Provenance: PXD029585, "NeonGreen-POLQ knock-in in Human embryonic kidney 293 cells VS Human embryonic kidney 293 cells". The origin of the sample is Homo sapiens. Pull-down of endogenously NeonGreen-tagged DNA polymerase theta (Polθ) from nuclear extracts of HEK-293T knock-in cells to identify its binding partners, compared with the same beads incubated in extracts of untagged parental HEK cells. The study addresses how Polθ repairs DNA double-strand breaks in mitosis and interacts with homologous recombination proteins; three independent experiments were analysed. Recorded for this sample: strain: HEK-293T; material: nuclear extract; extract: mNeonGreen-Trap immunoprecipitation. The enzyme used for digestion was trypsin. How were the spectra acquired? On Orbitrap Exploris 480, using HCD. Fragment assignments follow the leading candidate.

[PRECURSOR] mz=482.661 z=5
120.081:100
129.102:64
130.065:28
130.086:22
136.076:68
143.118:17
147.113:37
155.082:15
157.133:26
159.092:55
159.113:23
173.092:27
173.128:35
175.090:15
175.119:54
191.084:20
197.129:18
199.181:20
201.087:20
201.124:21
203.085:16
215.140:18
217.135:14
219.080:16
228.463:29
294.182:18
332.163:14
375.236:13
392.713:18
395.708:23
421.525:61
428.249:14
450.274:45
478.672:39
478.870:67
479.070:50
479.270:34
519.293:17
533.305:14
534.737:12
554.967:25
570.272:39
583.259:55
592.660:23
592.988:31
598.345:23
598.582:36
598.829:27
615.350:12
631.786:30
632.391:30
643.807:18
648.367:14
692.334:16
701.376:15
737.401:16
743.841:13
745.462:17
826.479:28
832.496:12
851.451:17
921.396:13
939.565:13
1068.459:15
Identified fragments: 147.113 (y1 +K) | 826.479 (y7) | 939.565 (y8 +L) | 201.087 (b2 +AE) | 129.102 (y1-H2O) | 130.086 (y1-NH3) | 173.092 (a2) | 159.092 (imm(W))
Top hit: AEGTGKTPVQWESVLDLSVHKK 60%
Neutral mass: 2408.269 Da